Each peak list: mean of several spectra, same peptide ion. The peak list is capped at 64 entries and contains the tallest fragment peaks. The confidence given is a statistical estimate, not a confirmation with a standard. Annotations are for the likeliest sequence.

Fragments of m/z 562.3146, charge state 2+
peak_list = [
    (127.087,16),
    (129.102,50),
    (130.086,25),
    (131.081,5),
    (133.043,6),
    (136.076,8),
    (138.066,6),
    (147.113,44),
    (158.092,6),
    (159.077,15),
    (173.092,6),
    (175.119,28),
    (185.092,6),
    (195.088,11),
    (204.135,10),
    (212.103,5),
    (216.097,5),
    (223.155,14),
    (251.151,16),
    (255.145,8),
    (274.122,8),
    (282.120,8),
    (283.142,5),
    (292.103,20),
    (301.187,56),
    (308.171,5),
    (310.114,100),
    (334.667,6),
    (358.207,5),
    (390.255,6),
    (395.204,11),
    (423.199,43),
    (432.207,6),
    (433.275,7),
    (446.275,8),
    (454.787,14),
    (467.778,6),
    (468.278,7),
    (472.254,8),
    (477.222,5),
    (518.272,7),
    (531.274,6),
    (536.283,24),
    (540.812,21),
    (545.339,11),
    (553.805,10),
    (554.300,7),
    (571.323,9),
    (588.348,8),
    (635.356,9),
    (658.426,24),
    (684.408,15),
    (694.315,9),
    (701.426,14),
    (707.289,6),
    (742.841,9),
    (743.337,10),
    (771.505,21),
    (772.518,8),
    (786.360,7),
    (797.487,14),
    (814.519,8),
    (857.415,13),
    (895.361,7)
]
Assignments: 147.11 (y1 +K); 588.35 (y5); 701.43 (y6 +I); 814.52 (y7 +L); 310.11 (b3 +DGH); 423.20 (b4 +L); 536.28 (b5 +I); 635.36 (b6 +V); 129.10 (y1-H2O); 130.09 (y1-NH3); 301.19 (y2-NH3); 358.21 (y3-NH3); 472.25 (y4-NH3); 571.32 (y5-NH3); 684.41 (y6-NH3); 797.49 (y7-NH3); 467.78 (y8-NH3^2); 292.10 (b3-H2O); 518.27 (b5-H2O); 282.12 (a3); 395.20 (a4); 553.81 (prec-NH3^2); 195.09 (GH internal); 223.16 (HL-CO internal); 251.15 (HL internal); 308.17 (GHL internal); 468.28 (y8-NH3^2+i); 554.30 (prec-NH3^2+i)
Matches:
* DGHLIVNGK[Carbamyl]K (confidence 99%)
Explained intensity: 61%; Cleavages seen: 5 of 9

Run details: Organism: Escherichia coli. Ion dissociation was performed by HCD.